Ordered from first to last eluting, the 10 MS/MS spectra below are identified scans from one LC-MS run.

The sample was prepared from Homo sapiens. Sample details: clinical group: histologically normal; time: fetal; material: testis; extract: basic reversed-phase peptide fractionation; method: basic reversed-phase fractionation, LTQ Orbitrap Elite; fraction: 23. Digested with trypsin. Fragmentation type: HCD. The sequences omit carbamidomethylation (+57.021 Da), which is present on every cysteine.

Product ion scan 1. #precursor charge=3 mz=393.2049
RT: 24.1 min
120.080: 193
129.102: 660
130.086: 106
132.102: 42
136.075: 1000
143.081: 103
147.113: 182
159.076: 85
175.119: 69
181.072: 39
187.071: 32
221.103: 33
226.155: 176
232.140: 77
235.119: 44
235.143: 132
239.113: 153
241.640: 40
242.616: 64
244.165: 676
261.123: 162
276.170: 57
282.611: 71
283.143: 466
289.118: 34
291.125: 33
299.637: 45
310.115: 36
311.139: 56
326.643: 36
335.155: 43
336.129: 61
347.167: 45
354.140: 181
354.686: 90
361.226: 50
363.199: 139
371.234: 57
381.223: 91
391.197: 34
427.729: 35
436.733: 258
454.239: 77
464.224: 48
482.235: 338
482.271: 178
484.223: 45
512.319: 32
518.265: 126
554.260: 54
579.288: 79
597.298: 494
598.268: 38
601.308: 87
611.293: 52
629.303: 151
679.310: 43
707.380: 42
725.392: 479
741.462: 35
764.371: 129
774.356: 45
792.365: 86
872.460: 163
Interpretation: (carb)-VYFKDTHPK (99%)
Backbone bonds with an ion: 8 of 8 | Taxon: Homo sapiens | Residues whose order the peaks leave open: none
Matched peaks: Imm-F = 120.08 | y_1-H2O = 129.10 | y_1-NH3 = 130.09 | Imm-Y = 136.08 | b_1 = 143.08 | y_1 = 147.11 | TH-H2O internal = 221.10 | y_2-H2O = 226.16 | HP internal = 235.12 | TH internal = 239.11 | y_4(2+) = 241.64 | y_2 = 244.17 | FK internal = 276.17 | YF-CO internal = 283.14 | YF internal = 311.14 | DTH-H2O internal = 336.13 | DTH internal = 354.14 | y_6-NH3(2+) = 354.69 | y_6(2+) = 363.20 | y_3 = 381.22 | FKD internal = 391.20 | y_7-H2O(2+) = 427.73 | y_7(2+) = 436.73 | KDTH internal = 482.24 | y_4 = 482.27 | y_8(2+) = 518.27 | YFKD internal = 554.26 | y_5-H2O = 579.29 | y_5 = 597.30 | b_5-NH3 = 679.31 | y_6-H2O = 707.38 | y_6 = 725.39 | y_7 = 872.46

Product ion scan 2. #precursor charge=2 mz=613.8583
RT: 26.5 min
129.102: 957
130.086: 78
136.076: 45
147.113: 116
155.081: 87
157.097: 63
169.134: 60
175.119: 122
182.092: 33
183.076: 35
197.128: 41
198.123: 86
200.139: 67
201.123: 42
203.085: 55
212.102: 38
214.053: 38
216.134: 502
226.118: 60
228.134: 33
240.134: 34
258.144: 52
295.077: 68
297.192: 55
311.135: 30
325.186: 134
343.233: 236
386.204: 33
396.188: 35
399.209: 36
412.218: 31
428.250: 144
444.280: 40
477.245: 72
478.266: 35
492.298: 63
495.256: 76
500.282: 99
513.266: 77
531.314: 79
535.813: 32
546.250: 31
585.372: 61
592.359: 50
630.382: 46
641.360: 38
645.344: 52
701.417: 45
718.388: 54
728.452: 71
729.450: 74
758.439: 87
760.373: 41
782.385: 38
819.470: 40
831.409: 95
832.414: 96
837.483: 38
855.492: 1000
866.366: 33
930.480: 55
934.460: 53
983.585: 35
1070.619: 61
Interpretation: (carb)-ISKPGAVSTPVK (99%)
Backbone bonds with an ion: 10 of 11 | Taxon: Homo sapiens | Residues whose order the peaks leave open: P10-V11
Matched peaks: a_1 = 129.10 | y_1-NH3 = 130.09 | y_1 = 147.11 | PG internal = 155.08 | b_1 = 157.10 | PV-CO internal = 169.13 | PV internal = 197.13 | a_2 = 216.13 | b_2-H2O = 226.12 | GAV internal = 228.13 | AVS-H2O internal = 240.13 | AVS internal = 258.14 | PGAV internal = 325.19 | y_3 = 343.23 | PGAVS internal = 412.22 | y_9(2+) = 428.25 | y_4 = 444.28 | y_10(2+) = 492.30 | PGAVST internal = 513.27 | y_5 = 531.31 | y_11(2+) = 535.81 | y_6 = 630.38 | y_7 = 701.42 | y_8 = 758.44 | y_9-H2O = 837.48 | y_9 = 855.49 | y_10 = 983.59 | y_11 = 1070.62

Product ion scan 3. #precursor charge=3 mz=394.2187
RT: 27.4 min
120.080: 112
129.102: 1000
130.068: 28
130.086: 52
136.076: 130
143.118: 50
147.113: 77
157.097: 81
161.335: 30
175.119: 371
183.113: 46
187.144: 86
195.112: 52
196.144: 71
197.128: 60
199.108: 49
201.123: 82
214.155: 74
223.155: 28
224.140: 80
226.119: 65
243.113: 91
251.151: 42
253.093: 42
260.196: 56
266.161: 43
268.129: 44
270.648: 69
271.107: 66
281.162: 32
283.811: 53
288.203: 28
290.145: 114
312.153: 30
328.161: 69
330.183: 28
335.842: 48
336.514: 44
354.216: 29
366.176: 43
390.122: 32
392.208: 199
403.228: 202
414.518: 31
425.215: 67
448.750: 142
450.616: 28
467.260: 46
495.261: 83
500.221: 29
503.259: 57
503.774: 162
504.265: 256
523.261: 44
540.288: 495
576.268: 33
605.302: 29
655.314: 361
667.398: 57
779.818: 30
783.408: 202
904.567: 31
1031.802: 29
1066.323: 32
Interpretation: (carb)-IQLKDHIDR (99%)
Backbone bonds with an ion: 8 of 8 | Residues whose order the peaks leave open: none
Matched peaks: a_1 = 129.10 | b_1 = 157.10 | y_1 = 175.12 | HI-CO internal = 223.16 | HI internal = 251.15 | DH internal = 253.09 | b_2-NH3 = 268.13 | y_4(2+) = 270.65 | y_2 = 290.15 | y_5(2+) = 328.16 | DHI internal = 366.18 | y_6(2+) = 392.21 | y_3 = 403.23 | y_7(2+) = 448.75 | y_8-NH3(2+) = 504.27 | y_4-NH3 = 523.26 | y_4 = 540.29 | y_5 = 655.31 | y_6 = 783.41

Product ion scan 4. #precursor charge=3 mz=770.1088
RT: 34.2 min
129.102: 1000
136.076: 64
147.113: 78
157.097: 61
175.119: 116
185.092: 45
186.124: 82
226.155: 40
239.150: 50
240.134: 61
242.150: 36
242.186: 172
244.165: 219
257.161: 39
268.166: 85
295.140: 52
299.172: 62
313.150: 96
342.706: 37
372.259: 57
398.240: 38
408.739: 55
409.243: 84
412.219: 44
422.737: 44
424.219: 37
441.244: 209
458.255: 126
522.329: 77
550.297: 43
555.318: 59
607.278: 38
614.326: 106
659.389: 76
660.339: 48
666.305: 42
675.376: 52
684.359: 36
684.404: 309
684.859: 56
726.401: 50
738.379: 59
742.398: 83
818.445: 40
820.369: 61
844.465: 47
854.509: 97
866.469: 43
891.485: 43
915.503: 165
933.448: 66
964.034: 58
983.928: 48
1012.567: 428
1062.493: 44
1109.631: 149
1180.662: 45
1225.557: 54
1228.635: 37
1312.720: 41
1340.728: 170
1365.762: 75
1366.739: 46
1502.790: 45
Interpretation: (carb)-LKPPTLIHGQAPSAGLPSQKPK (99%)
Backbone bonds with an ion: 13 of 21 | Taxon: Homo sapiens | Residues whose order the peaks leave open: P4-I7, G9-Q10, S13-A14, G15-L16, P17-Q19
Matched peaks: a_1 = 129.10 | y_1 = 147.11 | b_1 = 157.10 | PS internal = 185.09 | y_2-H2O = 226.16 | y_4-NH3(2+) = 242.15 | y_2 = 244.17 | QK internal = 257.16 | b_2-NH3 = 268.17 | PSQ-H2O internal = 295.14 | PSQ internal = 313.15 | y_6(2+) = 342.71 | y_3 = 372.26 | PPTL internal = 409.24 | PSQK internal = 441.24 | PPTLI internal = 522.33 | y_11(2+) = 555.32 | PPTLIH internal = 659.39 | y_20(3+) = 675.38 | y_6 = 684.40 | y_8 = 854.51 | y_19(2+) = 964.03 | y_10 = 1012.57 | y_11 = 1109.63 | y_12 = 1180.66 | y_14 = 1365.76 | b_13-NH3 = 1366.74 | y_15 = 1502.79

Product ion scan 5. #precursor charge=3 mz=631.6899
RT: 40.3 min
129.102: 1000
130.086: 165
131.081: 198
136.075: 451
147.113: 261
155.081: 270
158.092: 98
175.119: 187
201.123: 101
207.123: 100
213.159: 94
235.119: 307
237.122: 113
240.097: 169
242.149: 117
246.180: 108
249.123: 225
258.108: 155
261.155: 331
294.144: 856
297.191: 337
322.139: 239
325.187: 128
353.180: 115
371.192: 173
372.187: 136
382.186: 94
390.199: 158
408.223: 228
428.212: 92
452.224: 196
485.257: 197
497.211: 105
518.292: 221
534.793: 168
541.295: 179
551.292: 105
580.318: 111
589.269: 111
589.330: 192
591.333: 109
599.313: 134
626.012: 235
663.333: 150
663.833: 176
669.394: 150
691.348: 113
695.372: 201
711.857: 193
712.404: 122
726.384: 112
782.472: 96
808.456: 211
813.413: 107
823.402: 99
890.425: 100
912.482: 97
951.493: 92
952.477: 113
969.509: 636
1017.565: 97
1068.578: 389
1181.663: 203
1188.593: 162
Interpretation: (carb)-KGLEQLLVGGSHLKENK (99%)
Backbone bonds with an ion: 9 of 16 | Taxon: Homo sapiens | Residues whose order the peaks leave open: K1-Q5, G10-L13
Matched peaks: y_1-H2O = 129.10 | y_1-NH3 = 130.09 | y_2(2+) = 131.08 | y_1 = 147.11 | y_2 = 261.16 | b_3-NH3 = 325.19 | LEQ-H2O internal = 353.18 | LEQ internal = 371.19 | y_3-H2O = 372.19 | y_3 = 390.20 | GLEQ internal = 428.21 | y_9(2+) = 485.26 | y_4 = 518.29 | y_10(2+) = 534.79 | y_11(2+) = 591.33 | b_5 = 599.31 | precursor-NH3(3+) = 626.01 | b_6-NH3 = 695.37 | b_6 = 712.40 | b_7-NH3 = 808.46 | y_8 = 912.48 | y_9-H2O = 951.49 | y_9-NH3 = 952.48 | y_9 = 969.51 | y_10 = 1068.58 | y_11 = 1181.66

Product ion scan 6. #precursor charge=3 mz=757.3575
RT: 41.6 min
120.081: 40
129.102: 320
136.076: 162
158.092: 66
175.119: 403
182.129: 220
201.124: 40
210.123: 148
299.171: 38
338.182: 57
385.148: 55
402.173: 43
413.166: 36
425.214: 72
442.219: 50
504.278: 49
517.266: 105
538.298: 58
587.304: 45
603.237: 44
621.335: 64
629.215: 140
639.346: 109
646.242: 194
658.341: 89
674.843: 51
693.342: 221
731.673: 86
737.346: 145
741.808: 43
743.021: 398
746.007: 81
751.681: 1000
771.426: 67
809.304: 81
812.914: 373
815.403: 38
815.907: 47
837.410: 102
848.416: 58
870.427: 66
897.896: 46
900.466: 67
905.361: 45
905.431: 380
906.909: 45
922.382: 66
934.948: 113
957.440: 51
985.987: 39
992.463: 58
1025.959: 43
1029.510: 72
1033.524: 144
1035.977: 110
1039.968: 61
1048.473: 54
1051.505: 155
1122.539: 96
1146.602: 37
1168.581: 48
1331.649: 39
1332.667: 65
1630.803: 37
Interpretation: (carb)-RSDEDYLYREELAQFHR (99%)
Backbone bonds with an ion: 13 of 16 | Taxon: Homo sapiens | Residues whose order the peaks leave open: Y8-R9, Q14-H16
Matched peaks: Imm-F = 120.08 | Imm-Y = 136.08 | y_1-NH3 = 158.09 | y_1 = 175.12 | b_3-NH3 = 385.15 | b_3 = 402.17 | y_3-NH3 = 442.22 | y_4 = 587.30 | b_5-NH3 = 629.22 | b_5 = 646.24 | y_5 = 658.34 | y_10(2+) = 674.84 | b_11-NH3(2+) = 741.81 | precursor-NH3(3+) = 751.68 | y_6 = 771.43 | b_6 = 809.30 | y_12(2+) = 812.91 | y_13(2+) = 870.43 | b_14-NH3(2+) = 897.90 | y_7 = 900.47 | b_7-NH3 = 905.36 | b_7 = 922.38 | y_14(2+) = 934.95 | y_15(2+) = 992.46 | y_8 = 1029.51 | y_16(2+) = 1035.98 | b_16-NH3(2+) = 1039.97 | b_16(2+) = 1048.47 | y_9-NH3 = 1168.58 | y_10-NH3 = 1331.65

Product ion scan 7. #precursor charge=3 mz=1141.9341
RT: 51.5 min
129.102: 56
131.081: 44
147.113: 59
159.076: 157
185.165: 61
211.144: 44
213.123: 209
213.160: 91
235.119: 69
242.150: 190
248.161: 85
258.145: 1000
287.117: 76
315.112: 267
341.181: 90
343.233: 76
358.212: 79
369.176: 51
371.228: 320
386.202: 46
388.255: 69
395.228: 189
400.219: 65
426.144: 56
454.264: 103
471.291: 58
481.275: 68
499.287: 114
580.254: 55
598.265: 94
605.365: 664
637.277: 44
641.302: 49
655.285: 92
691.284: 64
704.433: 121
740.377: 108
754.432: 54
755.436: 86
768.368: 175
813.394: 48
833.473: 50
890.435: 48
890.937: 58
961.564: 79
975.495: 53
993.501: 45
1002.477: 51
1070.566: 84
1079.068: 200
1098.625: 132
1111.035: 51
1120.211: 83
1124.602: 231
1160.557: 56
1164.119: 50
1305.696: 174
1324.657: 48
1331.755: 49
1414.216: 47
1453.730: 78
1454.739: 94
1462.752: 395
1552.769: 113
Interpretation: SAVLQPGCPSVGIPHSGYVNAQLEKEVPIFTK with an M+1 precursor (90%)
Backbone bonds with an ion: 16 of 31 | Taxon: Homo sapiens | Residues whose order the peaks leave open: S1-A2, G7-C8, P9-V11, G12-I13, P14-A21, Q22-E24, P28-I29
Matched peaks: y_1-H2O = 129.10 | a_2 = 131.08 | y_1 = 147.11 | b_2 = 159.08 | VL-CO internal = 185.17 | IP internal = 211.14 | VL internal = 213.16 | PH internal = 235.12 | LQ internal = 242.15 | y_2 = 248.16 | b_3 = 258.15 | PGC internal = 315.11 | PSVG internal = 341.18 | a_4 = 343.23 | PIF internal = 358.21 | b_4 = 371.23 | y_3 = 395.23 | KEVP internal = 454.26 | a_5 = 471.29 | b_5-H2O = 481.28 | b_5 = 499.29 | PGCPSV internal = 598.27 | y_5 = 605.37 | PHSGYV internal = 641.30 | y_6 = 704.43 | b_8 = 813.39 | y_7 = 833.47 | y_8 = 961.56 | b_20-NH3(2+) = 1002.48 | y_19(2+) = 1079.07 | y_21(2+) = 1164.12 | y_24(2+) = 1305.70 | y_11 = 1331.76 | y_26(2+) = 1414.22 | y_27(2+) = 1462.75

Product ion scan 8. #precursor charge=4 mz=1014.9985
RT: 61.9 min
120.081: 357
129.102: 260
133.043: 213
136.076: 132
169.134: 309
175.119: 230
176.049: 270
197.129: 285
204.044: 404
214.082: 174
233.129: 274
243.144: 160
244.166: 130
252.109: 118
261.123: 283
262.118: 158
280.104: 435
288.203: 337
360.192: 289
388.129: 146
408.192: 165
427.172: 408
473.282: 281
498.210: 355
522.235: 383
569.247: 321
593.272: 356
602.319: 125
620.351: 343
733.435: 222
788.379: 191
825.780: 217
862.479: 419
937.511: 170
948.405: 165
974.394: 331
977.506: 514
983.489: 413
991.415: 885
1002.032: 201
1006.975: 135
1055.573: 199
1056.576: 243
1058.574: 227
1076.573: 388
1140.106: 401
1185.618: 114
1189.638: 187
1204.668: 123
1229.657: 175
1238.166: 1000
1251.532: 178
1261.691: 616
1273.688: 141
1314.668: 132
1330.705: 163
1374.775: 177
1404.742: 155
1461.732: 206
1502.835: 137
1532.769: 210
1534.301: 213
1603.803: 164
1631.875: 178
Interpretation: (ac)-CTTDENKVPYFNAPVYLENKEQIGKVDEIFGQLR (90%)
Backbone bonds with an ion: 22 of 33 | Taxon: Homo sapiens | Residues whose order the peaks leave open: C1-V8, P9-F11, N19-K20, G31-Q32
Matched peaks: Imm-F = 120.08 | Imm-C(cam) = 133.04 | Imm-Y = 136.08 | VP-CO internal = 169.13 | y_1 = 175.12 | VP internal = 197.13 | PY-CO internal = 233.13 | NK internal = 243.14 | PY internal = 261.12 | FN internal = 262.12 | y_2 = 288.20 | VPY internal = 360.19 | PYF internal = 408.19 | y_4 = 473.28 | PYFN internal = 522.24 | PYFNA internal = 593.27 | PVYLE internal = 602.32 | y_5 = 620.35 | y_6 = 733.44 | y_21(3+) = 825.78 | y_7 = 862.48 | y_16(2+) = 937.51 | y_8 = 977.51 | y_17(2+) = 1002.03 | y_18(2+) = 1058.57 | y_9 = 1076.57 | y_19(2+) = 1140.11 | y_20(2+) = 1189.64 | y_10 = 1204.67 | y_21-NH3(2+) = 1229.66 | y_21(2+) = 1238.17 | y_11 = 1261.69 | y_22(2+) = 1273.69 | y_23(2+) = 1330.71 | y_12 = 1374.78 | y_13 = 1502.84 | y_26(2+) = 1534.30 | y_14 = 1631.88

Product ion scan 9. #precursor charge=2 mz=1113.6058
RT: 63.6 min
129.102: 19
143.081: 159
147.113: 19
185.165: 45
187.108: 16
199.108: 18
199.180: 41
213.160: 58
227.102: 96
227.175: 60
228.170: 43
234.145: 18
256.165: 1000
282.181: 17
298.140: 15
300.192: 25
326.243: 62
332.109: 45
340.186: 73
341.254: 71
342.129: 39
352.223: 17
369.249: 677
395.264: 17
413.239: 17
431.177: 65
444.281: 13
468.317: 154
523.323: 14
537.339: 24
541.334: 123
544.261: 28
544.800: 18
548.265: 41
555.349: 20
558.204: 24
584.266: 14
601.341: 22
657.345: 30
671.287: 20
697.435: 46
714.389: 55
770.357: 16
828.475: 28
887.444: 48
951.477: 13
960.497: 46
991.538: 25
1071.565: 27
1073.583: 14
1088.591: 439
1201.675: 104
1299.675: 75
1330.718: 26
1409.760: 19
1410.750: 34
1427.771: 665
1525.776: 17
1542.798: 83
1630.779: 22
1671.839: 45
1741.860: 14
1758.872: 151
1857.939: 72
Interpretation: (carb)-VLIVSEDPELPYMRPPLSK (99%)
Backbone bonds with an ion: 17 of 18 | Taxon: Homo sapiens | Residues whose order the peaks leave open: P16-L17
Matched peaks: y_1-H2O = 129.10 | b_1 = 143.08 | y_1 = 147.11 | IV-CO internal = 185.17 | VS internal = 187.11 | PE-CO internal = 199.11 | LI-CO internal = 199.18 | IV internal = 213.16 | PE internal = 227.10 | LI internal = 227.18 | a_2 = 228.17 | y_2 = 234.15 | b_2 = 256.17 | IVS-H2O internal = 282.18 | IVS internal = 300.19 | LIV internal = 326.24 | SED internal = 332.11 | PEL internal = 340.19 | a_3 = 341.25 | EDP internal = 342.13 | b_3 = 369.25 | VSED internal = 431.18 | y_4 = 444.28 | b_4 = 468.32 | y_5-H2O = 523.32 | b_5-H2O = 537.34 | y_5 = 541.33 | y_9(2+) = 544.80 | PYMR internal = 548.27 | b_5 = 555.35 | y_10(2+) = 601.34 | y_11-NH3(2+) = 657.35 | y_6 = 697.44 | y_12(2+) = 714.39 | y_7 = 828.48 | y_8 = 991.54 | y_9-NH3 = 1071.57 | y_9 = 1088.59 | y_10 = 1201.68 | y_11 = 1330.72 | y_12-H2O = 1409.76 | y_12-NH3 = 1410.75 | y_12 = 1427.77 | y_13-NH3 = 1525.78 | y_13 = 1542.80 | y_14 = 1671.84 | y_15-NH3 = 1741.86 | y_15 = 1758.87 | y_16 = 1857.94

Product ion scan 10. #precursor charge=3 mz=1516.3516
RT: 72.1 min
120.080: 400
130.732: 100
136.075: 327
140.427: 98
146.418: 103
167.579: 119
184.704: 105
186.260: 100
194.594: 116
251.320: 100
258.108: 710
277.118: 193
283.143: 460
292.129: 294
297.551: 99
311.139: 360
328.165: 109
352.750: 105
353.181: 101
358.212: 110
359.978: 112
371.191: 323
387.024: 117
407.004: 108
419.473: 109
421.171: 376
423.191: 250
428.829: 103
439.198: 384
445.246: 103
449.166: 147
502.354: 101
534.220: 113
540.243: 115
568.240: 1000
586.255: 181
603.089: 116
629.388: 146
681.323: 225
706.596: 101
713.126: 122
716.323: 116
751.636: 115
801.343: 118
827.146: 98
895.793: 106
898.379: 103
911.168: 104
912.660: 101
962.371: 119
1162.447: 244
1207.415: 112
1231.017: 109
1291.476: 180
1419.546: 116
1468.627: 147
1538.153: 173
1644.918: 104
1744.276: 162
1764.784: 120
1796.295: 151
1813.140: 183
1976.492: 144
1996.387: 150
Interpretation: FYQEIFESPFLTETGEYYKQEASNLLQESNCSQYM(ox)EK (90%)
Backbone bonds with an ion: 9 of 36 | Taxon: Homo sapiens | Residues whose order the peaks leave open: F1-Y2, F6-L26, Q27-E28, S29-C31, S32-Q33, M35-K37
Matched peaks: Imm-F = 120.08 | Imm-Y = 136.08 | a_2 = 283.14 | b_2 = 311.14 | QEI-H2O internal = 353.18 | PFL internal = 358.21 | QEI internal = 371.19 | YQE internal = 421.17 | y_3 = 423.19 | b_3 = 439.20 | SPFL internal = 445.25 | a_4 = 540.24 | b_4 = 568.24 | y_4 = 586.26 | b_5 = 681.32 | y_6 = 801.34 | y_9 = 1162.45 | y_11 = 1419.55 | y_12-CH4SO = 1468.63